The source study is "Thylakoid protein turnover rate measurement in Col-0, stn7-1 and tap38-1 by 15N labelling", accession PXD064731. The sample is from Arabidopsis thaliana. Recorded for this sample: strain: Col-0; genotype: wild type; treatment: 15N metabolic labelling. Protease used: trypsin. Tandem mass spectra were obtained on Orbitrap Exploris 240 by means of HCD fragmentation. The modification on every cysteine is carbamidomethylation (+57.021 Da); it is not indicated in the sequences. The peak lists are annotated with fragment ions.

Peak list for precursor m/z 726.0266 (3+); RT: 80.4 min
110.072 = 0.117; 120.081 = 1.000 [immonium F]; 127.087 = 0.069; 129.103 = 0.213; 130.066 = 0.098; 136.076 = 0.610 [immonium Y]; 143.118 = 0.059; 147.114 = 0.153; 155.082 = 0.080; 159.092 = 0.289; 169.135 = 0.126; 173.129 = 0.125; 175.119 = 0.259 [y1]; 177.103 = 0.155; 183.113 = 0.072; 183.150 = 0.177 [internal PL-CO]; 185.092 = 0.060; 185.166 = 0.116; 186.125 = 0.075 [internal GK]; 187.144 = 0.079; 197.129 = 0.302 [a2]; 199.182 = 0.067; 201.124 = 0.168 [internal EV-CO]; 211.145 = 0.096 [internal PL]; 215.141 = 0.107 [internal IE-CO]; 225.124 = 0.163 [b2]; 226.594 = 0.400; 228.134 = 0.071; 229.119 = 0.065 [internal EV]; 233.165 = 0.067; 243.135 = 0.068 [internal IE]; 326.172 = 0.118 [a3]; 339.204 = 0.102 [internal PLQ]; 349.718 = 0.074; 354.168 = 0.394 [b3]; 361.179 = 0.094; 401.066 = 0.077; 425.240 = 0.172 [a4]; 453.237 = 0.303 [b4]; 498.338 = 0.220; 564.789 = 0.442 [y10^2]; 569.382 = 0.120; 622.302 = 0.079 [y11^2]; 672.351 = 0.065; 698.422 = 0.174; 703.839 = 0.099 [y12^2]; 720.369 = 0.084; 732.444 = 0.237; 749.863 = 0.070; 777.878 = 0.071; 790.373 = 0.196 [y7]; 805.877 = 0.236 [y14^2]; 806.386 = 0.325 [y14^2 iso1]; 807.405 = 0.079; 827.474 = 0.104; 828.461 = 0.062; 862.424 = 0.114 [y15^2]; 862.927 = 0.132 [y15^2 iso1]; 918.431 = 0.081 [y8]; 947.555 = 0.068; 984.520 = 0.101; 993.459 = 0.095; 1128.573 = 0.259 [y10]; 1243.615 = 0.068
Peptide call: [-17.0265]-QIEVLGFYDPLQGKEDADR
Confidence: 99%
Modified residues: cyclisation to pyroglutamate on the N-terminus; Molecular formula: C97H146N24O33; Theoretical neutral mass: 2175.0484 Da; Mass error: +4.4 ppm; Explained intensity: 59%; Cleavages seen: 10 of 18; Order not fixed by the main ion series: Q1-I2, G6-F7, P10-L11, G13-D18